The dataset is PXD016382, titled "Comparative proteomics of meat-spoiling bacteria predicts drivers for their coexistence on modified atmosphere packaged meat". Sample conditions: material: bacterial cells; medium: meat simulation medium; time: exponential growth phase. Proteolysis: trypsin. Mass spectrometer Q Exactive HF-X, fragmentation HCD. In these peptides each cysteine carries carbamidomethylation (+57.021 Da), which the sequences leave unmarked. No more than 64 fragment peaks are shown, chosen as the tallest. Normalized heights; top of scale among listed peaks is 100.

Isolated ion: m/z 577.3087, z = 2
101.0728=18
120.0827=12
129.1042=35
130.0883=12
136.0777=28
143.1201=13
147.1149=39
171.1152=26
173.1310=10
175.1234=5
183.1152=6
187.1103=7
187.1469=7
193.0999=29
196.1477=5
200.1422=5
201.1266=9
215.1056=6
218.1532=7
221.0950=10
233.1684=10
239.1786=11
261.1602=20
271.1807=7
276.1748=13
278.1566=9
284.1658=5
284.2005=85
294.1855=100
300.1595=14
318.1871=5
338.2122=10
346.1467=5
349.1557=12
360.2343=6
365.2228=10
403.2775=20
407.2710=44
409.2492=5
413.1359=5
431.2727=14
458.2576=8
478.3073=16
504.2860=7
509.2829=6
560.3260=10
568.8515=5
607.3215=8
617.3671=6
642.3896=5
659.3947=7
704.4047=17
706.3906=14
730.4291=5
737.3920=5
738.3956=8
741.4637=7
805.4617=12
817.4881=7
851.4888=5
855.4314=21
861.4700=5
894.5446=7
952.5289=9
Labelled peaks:
ion	m/z
y1	147.1149
y2	218.1532
y5	607.3215
y6	706.3906
y7	805.4617
b2	221.0950
b3	349.1557
y1-H2O	129.1042
y1-NH3	130.0883
y2-H2O	200.1422
y2-NH3	201.1266
y6-CH4SO	642.3896
y7-CH4SO	741.4637
y8-H2O²⁺	458.2576
a2	193.0999
imm. Q	101.0728
imm. Y	136.0777
Possible sequences:
1. GYQVVEM[+15.9949]IAK - 0.98
Error: +15.5 ppm
Intensity explained: 29%
Backbone bonds with an ion: 6 of 9
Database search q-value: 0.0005